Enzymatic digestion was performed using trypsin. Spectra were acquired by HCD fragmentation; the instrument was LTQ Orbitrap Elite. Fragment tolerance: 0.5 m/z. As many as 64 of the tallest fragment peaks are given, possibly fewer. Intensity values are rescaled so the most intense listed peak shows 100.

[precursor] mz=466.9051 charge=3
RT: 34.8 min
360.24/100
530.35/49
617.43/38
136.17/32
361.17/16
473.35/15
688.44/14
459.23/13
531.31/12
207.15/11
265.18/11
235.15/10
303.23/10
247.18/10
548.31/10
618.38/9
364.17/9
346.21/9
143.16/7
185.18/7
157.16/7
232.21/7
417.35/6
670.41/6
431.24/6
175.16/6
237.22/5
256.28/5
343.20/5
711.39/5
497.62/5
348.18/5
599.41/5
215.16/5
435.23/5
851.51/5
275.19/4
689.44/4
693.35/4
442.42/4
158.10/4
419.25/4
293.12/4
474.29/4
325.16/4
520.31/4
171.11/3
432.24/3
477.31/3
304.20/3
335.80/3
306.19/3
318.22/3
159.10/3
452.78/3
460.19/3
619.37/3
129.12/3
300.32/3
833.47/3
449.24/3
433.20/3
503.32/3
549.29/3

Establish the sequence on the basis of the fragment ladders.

The precursor has m/z 466.9051 and charge 3+, which gives a neutral mass of 1397.693 Da.

y series | from C-terminus | start H2O + H+ (19.018):
y1 175.16: +156.14 = R
y2 232.21: +57.05 = G
y3 303.23: +71.02 = A
y4 360.24: +57.01 = G
y5 473.35: +113.11 = L/I
y6 530.35: +57.00 = G
y7 617.43: +87.08 = S
y8 688.44: +71.01 = A
y9 851.51: +163.07 = Y
Last y ion to MH+: 547.19 = residues not identified by this step

Reading from the N-terminal end, the b series starts at a proton (1.007):
b2 293.12: +292.11 = a gap that could be E + Y
b3 364.17: +71.05 = A
b4 477.31: +113.14 = L/I
b5 548.31: +71.00 = A
b6 711.39: +163.08 = Y

These singly charged ions give only part of the sequence: (292.11 Da)ALAYASGLGAGR. Leu and Ile weigh the same, so both are written L.

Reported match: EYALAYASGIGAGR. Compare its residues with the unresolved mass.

292.11: EY, 292.106 by calculation
Total: 1397.694 Da calculated, 1397.693 Da from the precursor.

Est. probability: 99%
Fragment annotation: Y immonium 136.17; y1-H2O 157.16; y1 175.16; y2-NH3 215.16; y2 232.21; a2 265.18; b2-H2O 275.19; b2 293.12; y3 303.23; y4-NH3 343.20; b3-H2O 346.21; y4 360.24; y4 13C 361.17; b3 364.17; b8++ 435.23; b4-H2O 459.23; b4-H2O 13C 460.19; y5 473.35; y5 13C 474.29; b4 477.31; y6 530.35; y6 13C 531.31; b5 548.31; b5 13C 549.29; y7 617.43; y7 13C 618.38; y8 688.44; y8 13C 689.44; b6-H2O 693.35; b6 711.39; y9 851.51